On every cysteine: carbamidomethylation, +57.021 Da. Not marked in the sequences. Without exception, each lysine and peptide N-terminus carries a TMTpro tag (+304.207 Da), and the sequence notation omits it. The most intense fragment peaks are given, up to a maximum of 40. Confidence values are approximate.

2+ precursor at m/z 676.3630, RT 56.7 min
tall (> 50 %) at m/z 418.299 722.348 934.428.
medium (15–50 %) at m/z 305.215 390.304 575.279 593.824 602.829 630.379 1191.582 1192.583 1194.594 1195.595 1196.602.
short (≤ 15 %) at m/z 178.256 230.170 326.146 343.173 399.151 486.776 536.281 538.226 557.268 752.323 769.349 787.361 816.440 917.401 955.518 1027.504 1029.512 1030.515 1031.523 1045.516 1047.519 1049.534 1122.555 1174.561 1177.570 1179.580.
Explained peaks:
- 722.348: y6
- 418.299: b1
- 934.428: y8
- 390.304: a1
- 593.824: b8^2+
- 630.379: b3
- 305.215: whole tag
- 486.776: b6^2+
- 536.281: y4
- 955.518: b6-17
- 917.401: y8-17
- 816.440: b5
- 343.173: internal GER
- 399.151: internal PDGE
Interpretation: IPDGERVDF (secure)
Elemental formula: C54[13C]7H95N13[15N]2O19
Calculated monoisotopic mass: 1350.7104 Da
Bonds covered: 5 of 8
Protein's organism: Mus musculus
Observed mass: 1350.711 Da
Specificity: one end was not made by the enzyme

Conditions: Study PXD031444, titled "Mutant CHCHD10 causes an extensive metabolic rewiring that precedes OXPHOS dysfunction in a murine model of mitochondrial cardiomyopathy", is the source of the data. Sample from Mus musculus. Conditions of this sample: material: heart. Protease for the digest: trypsin. Data were collected with HCD fragmentation on Orbitrap Fusion Lumos.